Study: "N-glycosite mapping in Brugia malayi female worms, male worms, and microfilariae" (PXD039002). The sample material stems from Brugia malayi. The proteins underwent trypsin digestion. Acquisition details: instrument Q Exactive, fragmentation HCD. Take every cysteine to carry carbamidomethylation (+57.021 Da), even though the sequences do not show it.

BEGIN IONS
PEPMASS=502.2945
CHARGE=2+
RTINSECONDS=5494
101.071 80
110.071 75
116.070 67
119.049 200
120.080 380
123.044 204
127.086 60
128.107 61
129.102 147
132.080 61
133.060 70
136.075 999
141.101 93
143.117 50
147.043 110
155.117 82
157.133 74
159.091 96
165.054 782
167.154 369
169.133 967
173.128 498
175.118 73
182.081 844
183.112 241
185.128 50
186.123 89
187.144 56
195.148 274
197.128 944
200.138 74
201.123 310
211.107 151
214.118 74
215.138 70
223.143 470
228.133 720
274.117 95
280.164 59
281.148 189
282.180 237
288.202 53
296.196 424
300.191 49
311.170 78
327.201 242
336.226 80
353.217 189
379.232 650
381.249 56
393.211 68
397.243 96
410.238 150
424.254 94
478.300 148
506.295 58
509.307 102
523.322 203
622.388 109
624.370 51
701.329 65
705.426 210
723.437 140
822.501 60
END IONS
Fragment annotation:
y1 182.081
y2 281.148
b2 228.133
b3 327.201
b4 424.254
b5 523.322
b6 622.388
b7 723.437
b8 822.501
b2-17 211.107
b5-17 506.295
b7-18 705.426
a2 200.138
internal-VVT-18 282.180
internal-VPV 296.196
internal-VVT 300.191
internal-NVP 311.170
internal-PVVT 397.243
internal-NVPV 410.238
immonium Y 136.075
First choice: INVPVVTVY [confident]
Elemental formula: C48H78N10O13 | Monoisotopic mass: 1002.5750 Da | Precursor error: -0.5 ppm | Explained intensity: 37%